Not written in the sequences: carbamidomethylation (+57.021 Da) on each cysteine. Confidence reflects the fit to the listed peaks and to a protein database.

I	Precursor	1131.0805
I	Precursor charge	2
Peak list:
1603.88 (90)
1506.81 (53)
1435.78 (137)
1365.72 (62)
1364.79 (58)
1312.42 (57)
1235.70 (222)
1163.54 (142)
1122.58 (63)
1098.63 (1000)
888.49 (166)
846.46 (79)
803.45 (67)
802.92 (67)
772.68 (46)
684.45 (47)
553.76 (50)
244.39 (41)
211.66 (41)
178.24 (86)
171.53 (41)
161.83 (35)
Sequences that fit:
- ILNDDSPAAEHPLGVLTTQNR (confidence 90%)
Formula: C96H157N29O34; Measured neutral mass: 2260.146 Da
Peak annotations:
888.49,y8
1098.63,y10
1235.70,y11
1435.78,y13
1506.81,y14
1603.88,y15
1163.54,b11
1122.58,precursor-NH3++

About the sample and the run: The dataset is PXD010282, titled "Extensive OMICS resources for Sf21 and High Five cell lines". Organisms in this study: Spodoptera frugiperda and Trichoplusia ni. The digestion used trypsin. The software merged each recognised isotope cluster into one peak at charge 1.